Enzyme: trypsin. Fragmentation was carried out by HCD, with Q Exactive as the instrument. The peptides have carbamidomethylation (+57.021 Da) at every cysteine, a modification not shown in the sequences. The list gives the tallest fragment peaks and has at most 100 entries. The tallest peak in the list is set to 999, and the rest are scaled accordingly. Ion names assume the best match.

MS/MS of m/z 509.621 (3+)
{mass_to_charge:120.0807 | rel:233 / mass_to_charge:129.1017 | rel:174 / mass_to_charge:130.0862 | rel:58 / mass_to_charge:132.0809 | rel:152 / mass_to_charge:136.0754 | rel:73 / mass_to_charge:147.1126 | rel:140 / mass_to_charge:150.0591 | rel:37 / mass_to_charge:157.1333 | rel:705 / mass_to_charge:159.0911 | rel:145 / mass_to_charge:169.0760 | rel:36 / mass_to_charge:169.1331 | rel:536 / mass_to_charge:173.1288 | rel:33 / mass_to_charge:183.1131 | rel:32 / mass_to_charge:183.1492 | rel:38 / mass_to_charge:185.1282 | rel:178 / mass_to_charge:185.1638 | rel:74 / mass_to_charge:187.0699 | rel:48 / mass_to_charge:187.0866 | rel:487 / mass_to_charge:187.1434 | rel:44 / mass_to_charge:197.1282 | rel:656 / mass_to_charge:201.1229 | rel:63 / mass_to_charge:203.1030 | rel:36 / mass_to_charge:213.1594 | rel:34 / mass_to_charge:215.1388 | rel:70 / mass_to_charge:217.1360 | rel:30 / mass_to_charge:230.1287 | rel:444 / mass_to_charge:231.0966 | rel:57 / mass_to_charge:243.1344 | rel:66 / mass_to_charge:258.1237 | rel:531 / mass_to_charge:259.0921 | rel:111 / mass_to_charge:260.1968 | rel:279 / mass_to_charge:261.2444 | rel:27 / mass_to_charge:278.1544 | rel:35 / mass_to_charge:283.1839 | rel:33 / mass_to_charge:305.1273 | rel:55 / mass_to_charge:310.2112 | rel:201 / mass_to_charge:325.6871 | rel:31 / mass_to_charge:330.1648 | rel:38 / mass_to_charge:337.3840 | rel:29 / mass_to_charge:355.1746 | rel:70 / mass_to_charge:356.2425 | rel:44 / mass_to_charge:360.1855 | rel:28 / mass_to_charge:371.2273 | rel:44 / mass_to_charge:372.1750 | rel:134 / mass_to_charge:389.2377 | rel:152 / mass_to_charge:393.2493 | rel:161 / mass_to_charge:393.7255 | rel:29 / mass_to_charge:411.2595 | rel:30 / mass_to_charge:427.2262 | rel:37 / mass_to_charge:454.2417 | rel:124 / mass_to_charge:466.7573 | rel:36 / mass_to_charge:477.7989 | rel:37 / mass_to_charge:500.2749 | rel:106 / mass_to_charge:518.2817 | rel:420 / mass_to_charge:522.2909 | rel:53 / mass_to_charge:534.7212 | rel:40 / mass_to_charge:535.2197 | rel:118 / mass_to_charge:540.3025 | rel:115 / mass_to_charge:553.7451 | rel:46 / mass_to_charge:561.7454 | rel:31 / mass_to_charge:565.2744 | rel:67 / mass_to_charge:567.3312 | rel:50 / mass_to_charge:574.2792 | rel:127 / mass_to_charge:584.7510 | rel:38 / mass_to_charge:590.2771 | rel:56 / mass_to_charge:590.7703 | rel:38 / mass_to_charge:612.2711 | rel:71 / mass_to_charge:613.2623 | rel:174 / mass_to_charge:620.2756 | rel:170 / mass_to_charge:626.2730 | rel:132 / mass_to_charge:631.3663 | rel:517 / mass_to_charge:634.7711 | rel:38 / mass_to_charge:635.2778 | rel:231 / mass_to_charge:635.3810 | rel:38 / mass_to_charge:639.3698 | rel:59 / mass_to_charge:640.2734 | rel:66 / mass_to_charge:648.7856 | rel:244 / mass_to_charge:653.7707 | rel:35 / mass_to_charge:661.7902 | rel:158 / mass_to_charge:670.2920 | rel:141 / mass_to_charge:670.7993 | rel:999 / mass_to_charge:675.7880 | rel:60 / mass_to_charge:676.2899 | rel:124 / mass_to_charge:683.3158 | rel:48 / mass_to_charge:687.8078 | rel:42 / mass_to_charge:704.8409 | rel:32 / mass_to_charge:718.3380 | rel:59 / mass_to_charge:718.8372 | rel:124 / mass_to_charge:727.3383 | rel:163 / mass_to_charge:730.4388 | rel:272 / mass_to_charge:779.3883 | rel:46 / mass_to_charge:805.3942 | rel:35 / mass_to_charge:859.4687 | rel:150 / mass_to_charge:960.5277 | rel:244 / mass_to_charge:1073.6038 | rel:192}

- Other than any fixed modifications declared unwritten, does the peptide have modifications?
  The answer is no.

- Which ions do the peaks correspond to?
  y(1) +K (147.1126); y(2) +L (260.1968); y(3) +E (389.2377); y(4) +E (518.2817); y(5) +I (631.3663); y(6) +V (730.4388); y(7) +E (859.4687); y(8) +T (960.5277); y(9) +I (1073.6038); y(11)(2+) +PV (635.3810); b(2) +AW (258.1237); b(3) +P (355.1746); b(4) +V (454.2417); b(5) +I (567.3312); y(1)-H2O (129.1017); y(1)-NH3 (130.0862); y(3)-H2O (371.2273); y(4)-H2O (500.2749); a(2) (230.1287); internal PVI (310.2112); internal TEV (330.1648); internal IEE (372.1750); internal PVIT (411.2595); internal PVITE (540.3025); internal PVITEV (639.3698); imm. W (159.0911)

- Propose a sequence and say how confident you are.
  AWPVITEVIEELK
Confidence: firm